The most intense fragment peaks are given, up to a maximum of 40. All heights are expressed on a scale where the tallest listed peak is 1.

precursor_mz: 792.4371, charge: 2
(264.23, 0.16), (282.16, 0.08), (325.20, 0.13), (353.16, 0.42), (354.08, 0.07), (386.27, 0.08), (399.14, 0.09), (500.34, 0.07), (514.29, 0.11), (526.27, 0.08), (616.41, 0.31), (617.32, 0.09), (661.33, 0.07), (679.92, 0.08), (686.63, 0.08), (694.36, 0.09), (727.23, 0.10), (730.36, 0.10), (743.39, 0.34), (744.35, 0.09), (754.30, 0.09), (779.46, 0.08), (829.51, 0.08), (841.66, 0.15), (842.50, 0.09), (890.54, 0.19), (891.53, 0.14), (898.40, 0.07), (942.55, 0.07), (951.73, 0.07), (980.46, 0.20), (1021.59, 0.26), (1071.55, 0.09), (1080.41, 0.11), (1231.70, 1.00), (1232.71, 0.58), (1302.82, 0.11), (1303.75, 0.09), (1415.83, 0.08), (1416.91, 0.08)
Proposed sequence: APLAPIMFGGGSGPALK (fairly confident)
Modifications: none
Chemical formula: C73H118N18O19S
Intensity explained: 73%
Bond coverage: 7 of 16
From protein: Biotin carboxyl carrier protein of methylmalonyl-CoA:Pyruvate transcarboxylase (H641_04598, U1GJH0)
Residues: 24-40
Organism: Cutibacterium granulosum
Measured neutral mass: 1582.860 Da
Specificity: one end was not made by the enzyme
Order not fixed by the main ion series: A1-P2, P5-I6, G10-K17
Fragment matches:
686.63,y8
743.39,y9
890.54,y10
1021.59,y11
1231.70,y13
616.41,y13 2+
1302.82,y14
1415.83,y15
282.16,b3
353.16,b4
694.36,b7
841.66,b8
898.40,b9
264.23,b3-H2O
325.20,a4
1071.55,a12
354.08,b4 isotope
744.35,y9 isotope
842.50,b8 isotope
1232.71,y13 isotope
1303.75,y14 isotope
1416.91,y15 isotope

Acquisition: Species: Cutibacterium granulosum DSM 20700. Peptides were produced with trypsin as the protease. These are CID spectra acquired on Orbitrap Fusion Lumos. Low-resolution MS/MS; allow 0.5 m/z on fragment masses.